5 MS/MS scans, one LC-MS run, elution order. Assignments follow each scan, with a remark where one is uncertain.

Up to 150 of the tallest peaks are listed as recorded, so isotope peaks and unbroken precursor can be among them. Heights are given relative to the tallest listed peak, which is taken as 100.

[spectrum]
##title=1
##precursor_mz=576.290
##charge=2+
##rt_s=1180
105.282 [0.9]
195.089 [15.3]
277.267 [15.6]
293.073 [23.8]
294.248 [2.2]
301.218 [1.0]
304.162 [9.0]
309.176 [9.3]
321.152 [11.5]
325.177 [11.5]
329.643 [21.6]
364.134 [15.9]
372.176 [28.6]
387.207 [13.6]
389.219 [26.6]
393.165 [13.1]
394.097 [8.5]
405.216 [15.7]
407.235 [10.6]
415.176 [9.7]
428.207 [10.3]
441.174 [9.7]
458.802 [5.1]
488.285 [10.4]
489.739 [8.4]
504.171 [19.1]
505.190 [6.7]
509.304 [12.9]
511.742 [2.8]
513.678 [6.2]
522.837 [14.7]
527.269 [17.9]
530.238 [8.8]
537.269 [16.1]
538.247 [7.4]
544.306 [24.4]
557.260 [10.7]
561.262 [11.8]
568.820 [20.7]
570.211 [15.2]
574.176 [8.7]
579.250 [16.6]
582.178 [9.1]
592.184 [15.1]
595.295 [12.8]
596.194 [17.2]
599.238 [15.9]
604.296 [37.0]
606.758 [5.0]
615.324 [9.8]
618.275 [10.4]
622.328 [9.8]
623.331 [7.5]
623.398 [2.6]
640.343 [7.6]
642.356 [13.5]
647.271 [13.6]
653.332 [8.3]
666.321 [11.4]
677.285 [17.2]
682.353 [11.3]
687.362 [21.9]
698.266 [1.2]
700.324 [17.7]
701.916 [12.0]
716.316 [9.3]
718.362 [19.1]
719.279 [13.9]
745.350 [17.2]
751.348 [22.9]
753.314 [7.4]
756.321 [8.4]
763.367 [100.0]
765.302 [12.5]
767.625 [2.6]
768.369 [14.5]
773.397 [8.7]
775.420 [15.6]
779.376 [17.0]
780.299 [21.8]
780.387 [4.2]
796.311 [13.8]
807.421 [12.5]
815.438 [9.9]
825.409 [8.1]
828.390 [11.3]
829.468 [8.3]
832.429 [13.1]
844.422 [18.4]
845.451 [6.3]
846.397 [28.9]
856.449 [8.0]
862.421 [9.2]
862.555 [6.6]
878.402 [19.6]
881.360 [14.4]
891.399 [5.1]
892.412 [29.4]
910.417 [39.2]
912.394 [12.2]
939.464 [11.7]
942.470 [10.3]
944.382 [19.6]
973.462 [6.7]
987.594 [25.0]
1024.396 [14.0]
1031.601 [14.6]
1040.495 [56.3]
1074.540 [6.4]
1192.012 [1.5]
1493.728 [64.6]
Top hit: LKM[+15.9949]PEM[+31.9898]NIK
Probability correct: 40%
Fragment annotation:
b3	389.219
y4	537.269
b5	615.324
y5	666.321
y6-H2O	745.350
y6	763.367
b7	892.412
y7	910.417

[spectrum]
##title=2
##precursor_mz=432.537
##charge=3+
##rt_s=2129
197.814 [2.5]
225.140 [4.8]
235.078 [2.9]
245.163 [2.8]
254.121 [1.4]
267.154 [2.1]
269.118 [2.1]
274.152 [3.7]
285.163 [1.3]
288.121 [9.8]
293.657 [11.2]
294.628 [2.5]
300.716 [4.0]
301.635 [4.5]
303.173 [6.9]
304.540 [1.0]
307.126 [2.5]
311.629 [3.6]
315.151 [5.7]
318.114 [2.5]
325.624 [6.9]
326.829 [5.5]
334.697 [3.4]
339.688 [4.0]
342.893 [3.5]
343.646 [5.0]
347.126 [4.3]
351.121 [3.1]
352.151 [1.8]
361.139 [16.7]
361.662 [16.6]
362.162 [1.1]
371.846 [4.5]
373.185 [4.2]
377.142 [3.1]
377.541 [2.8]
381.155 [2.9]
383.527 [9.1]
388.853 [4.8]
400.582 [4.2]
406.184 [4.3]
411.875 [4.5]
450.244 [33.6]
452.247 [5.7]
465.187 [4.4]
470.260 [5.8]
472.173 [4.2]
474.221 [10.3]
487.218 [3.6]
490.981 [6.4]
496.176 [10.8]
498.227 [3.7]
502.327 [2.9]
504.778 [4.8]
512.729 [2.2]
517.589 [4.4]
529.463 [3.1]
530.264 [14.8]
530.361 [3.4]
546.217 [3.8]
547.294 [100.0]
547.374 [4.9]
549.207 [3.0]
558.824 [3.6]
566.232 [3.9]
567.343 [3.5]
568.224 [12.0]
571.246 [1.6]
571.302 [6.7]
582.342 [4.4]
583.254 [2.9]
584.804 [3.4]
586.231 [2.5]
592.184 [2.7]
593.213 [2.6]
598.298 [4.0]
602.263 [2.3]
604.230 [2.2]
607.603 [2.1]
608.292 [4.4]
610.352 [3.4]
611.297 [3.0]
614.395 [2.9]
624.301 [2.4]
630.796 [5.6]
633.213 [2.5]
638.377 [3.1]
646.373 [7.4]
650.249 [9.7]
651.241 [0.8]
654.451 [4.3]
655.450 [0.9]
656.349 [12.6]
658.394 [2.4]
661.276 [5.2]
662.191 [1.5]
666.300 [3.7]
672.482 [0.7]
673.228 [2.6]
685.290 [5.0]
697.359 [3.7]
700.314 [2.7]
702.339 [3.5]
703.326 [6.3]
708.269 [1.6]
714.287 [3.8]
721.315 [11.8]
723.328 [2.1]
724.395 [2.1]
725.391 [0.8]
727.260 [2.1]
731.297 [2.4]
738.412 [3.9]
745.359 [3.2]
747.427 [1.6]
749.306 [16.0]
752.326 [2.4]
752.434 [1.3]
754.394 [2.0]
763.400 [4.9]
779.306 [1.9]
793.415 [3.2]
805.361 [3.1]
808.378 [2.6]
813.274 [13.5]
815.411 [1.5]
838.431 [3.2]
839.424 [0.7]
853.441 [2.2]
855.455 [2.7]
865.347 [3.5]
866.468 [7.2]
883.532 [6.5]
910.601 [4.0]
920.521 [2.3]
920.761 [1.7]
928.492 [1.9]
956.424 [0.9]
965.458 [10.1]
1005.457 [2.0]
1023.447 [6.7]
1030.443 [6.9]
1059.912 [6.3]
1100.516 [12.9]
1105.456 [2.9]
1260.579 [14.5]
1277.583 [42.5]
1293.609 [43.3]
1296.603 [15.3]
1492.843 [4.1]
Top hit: EERGPGVPFQR and an aluminium ion in place of three protons (+23.958 Da), position not fixed by the fragments
Probability correct: 90%
Protein match: Galectin-7 (LGALS7, P47929); Organism: Homo sapiens
Fragment annotation:
y4++	274.152
y2	303.173
b6++	325.624
int PFQ	373.185
y3	450.244
b4	496.176
y4-NH3	530.264
y4	547.294
b5	593.213
b6-NH3	633.213
y5	646.373
b6	650.249
a7	721.315
b7-H2O	731.297
b7	749.306

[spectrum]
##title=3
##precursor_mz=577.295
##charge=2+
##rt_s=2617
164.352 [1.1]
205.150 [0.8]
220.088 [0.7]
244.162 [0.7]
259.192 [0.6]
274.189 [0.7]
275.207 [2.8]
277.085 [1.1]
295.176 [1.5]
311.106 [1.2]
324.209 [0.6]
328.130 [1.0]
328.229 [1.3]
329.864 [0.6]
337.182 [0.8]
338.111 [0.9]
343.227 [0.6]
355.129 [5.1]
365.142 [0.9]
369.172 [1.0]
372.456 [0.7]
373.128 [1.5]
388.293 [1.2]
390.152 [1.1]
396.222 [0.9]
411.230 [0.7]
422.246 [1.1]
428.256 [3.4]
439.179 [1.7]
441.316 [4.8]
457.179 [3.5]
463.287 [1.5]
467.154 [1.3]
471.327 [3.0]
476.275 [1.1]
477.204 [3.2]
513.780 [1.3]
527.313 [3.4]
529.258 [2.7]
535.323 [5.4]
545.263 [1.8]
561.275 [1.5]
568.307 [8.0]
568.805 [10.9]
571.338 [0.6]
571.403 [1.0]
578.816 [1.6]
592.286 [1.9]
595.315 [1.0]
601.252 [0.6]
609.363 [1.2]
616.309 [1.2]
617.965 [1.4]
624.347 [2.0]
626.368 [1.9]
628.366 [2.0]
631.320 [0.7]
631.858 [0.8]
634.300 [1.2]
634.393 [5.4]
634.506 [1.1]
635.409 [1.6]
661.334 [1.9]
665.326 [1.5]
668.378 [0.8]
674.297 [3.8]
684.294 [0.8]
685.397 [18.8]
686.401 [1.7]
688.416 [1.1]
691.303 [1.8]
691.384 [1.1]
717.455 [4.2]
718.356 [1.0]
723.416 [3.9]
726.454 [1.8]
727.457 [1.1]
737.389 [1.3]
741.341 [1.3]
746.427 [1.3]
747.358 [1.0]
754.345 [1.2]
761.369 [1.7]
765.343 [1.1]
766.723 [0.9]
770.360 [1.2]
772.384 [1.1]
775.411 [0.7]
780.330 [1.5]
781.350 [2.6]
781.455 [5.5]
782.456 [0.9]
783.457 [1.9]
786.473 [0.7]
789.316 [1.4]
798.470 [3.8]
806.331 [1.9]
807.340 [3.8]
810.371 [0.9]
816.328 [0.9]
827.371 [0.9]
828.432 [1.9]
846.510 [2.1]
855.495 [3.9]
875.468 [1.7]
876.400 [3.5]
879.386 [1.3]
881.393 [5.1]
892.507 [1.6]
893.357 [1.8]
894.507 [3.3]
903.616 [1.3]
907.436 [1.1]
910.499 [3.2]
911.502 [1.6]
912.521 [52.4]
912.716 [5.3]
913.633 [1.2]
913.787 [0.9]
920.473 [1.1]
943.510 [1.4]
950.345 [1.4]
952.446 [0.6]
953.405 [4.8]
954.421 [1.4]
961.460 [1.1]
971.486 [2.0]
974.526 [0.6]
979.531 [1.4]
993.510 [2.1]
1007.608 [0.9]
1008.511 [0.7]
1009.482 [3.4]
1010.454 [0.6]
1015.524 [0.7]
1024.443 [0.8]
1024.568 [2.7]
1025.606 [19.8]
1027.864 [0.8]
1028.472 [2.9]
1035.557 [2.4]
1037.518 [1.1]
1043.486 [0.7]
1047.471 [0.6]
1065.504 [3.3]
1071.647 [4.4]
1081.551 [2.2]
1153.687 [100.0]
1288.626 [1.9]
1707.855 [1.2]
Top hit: ENEFVM[+15.9949]LKK
Probability correct: 90%
Protein match: Keratin, type II cytoskeletal 5 (KRT5, P13647); Organism: Homo sapiens; Order not fixed by the main ion series: E1-N2
Fragment annotation:
y2	275.207
b3-H2O	355.129
b3	373.128
y3	388.293
y4-CH4SO	471.327
y4	535.323
b5-H2O	601.252
y5	634.393
y6	781.455
y6 13C	782.456
b7	879.386
y7-H2O	892.507
y7	910.499
y7 13C	911.502

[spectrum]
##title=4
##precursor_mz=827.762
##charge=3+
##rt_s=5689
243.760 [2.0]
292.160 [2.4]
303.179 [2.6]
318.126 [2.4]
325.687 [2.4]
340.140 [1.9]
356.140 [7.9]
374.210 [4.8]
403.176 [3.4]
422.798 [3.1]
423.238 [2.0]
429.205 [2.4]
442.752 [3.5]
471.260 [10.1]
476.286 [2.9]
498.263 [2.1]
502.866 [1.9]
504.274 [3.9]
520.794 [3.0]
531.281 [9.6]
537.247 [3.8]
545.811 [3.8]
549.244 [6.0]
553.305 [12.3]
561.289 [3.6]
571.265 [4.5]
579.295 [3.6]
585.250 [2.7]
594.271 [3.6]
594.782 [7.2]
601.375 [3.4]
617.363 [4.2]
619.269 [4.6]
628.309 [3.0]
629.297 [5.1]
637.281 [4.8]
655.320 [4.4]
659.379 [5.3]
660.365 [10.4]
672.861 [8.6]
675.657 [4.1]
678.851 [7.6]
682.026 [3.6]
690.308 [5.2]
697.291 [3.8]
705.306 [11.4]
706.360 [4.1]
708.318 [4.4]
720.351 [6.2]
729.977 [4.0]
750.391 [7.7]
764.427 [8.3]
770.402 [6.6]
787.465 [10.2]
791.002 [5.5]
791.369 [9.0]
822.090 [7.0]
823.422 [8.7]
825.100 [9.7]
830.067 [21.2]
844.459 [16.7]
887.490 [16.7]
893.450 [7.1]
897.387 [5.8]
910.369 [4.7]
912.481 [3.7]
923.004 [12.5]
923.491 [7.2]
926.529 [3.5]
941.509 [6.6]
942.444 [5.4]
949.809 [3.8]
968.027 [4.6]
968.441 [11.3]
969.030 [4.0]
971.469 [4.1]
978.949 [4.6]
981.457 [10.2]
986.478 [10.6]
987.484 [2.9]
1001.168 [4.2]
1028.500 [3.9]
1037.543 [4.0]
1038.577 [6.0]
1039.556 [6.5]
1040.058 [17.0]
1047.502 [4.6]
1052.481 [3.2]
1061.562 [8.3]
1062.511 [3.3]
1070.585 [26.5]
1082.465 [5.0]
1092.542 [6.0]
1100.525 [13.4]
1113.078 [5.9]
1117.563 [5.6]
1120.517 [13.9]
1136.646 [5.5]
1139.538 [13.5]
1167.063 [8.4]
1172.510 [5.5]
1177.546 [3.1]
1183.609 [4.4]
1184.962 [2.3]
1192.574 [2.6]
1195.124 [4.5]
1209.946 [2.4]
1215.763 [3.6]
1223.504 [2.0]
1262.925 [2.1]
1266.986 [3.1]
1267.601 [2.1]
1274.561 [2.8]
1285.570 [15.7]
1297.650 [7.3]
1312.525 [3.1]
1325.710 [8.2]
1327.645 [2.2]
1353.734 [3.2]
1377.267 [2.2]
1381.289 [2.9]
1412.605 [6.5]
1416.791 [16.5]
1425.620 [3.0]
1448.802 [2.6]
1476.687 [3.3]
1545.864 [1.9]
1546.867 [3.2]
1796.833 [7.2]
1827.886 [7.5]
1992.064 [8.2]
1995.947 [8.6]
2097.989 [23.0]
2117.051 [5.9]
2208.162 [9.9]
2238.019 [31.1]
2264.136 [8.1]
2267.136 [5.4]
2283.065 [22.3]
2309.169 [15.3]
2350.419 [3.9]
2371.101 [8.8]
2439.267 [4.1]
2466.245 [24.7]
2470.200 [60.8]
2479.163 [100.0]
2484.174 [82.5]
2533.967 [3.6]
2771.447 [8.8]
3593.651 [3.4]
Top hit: no reliable match

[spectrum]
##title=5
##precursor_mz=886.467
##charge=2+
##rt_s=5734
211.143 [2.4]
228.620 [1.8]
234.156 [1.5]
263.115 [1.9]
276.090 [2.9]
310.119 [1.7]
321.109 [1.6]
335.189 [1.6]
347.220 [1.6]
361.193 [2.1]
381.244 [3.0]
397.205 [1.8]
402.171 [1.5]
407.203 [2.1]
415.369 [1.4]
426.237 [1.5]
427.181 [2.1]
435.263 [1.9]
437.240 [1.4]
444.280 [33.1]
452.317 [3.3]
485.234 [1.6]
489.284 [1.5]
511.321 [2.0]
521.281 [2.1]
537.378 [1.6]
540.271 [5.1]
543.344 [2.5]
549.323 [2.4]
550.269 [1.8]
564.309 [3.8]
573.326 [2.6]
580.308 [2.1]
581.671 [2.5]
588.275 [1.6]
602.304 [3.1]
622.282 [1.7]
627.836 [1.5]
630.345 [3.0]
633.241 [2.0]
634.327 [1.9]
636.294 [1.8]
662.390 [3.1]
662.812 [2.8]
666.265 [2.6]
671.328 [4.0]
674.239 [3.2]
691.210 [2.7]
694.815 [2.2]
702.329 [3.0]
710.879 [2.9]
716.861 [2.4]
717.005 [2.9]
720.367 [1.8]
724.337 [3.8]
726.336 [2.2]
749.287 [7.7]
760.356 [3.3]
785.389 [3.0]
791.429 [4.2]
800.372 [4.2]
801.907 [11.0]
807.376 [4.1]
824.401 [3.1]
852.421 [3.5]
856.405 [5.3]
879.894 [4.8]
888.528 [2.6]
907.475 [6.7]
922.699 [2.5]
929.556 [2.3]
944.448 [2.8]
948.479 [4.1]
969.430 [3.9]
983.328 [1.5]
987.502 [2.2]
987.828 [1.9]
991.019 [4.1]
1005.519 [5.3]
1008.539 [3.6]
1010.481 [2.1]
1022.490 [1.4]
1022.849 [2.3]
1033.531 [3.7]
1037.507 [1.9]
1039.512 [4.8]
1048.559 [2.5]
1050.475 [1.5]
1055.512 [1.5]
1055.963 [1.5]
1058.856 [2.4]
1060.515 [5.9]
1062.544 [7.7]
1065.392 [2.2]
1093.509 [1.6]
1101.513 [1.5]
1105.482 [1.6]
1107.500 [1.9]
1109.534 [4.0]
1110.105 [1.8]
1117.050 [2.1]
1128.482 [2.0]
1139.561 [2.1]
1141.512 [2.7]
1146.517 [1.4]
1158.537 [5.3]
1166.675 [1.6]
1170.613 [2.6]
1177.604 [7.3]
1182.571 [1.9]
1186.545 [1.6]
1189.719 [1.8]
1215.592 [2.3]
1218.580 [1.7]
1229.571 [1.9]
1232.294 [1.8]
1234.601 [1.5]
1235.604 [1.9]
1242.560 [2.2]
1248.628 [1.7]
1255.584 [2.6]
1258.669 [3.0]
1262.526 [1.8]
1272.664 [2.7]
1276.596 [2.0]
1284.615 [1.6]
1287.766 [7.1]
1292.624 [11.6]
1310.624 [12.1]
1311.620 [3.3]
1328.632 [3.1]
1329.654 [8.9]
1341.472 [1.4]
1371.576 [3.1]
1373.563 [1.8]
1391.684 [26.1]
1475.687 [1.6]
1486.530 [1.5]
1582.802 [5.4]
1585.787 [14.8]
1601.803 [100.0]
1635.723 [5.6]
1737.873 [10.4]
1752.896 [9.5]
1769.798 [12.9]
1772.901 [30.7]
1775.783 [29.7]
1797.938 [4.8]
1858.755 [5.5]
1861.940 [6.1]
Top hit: GLPLVDDGGW[+3.9949]NTVPISK
Probability correct: 60%
Fragment annotation:
y3	347.220
b4	381.244
y4	444.280
y5	543.344
b9	824.401
y9-H2O	987.502
y9	1005.519
y10	1062.544
y11	1177.604
b12	1229.571
y12	1292.624
b13-H2O	1310.624
b13-H2O 13C	1311.620
b13	1328.632
y13	1391.684
y15	1601.803

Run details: The sample is from Homo sapiens. Proteins were digested with trypsin. Mass spectrometer used: timsTOF Pro 2.